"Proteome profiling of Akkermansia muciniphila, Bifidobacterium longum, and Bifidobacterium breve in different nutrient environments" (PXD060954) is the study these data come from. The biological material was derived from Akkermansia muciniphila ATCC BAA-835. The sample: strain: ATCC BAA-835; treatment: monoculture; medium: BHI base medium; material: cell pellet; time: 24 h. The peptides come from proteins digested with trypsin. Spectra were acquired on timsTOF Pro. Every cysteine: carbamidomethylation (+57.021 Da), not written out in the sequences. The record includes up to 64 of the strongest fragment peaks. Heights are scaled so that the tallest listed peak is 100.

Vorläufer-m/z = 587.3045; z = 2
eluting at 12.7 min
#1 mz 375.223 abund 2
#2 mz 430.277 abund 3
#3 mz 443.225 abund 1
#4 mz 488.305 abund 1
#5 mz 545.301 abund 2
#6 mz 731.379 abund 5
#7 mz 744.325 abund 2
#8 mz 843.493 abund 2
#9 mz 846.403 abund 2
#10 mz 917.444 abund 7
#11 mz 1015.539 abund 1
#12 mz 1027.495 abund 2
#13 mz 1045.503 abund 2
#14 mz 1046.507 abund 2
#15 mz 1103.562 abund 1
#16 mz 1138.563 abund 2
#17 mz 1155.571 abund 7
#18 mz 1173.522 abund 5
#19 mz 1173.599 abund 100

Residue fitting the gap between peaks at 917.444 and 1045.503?
That is a gap of 128.059, so it matches glutamine (Q) (residue mass 128.059).

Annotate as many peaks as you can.
y4 at 430.277, y5 at 545.301, y6 at 731.379, y7 at 846.403, y8 at 917.444, y9 at 1045.503, b4 at 443.225, b6 at 744.325, y9-H2O at 1027.495, parent at 1173.599, y9+i at 1046.507

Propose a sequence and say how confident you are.
KQADWDAALR
Confidence: 99%
Other contenders: nothing close

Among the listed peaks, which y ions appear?
y4, y5, y6, y7, y8 and y9.

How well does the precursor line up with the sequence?
Against the calculated m/z of 587.3042, the error is +0.5 ppm.

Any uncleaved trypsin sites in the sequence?
Yes; the enzyme missed 1, after K1.

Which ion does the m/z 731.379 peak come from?
Peak at m/z 731.379, assigned y6: the last 6 residues (WDAALR), charge 1+.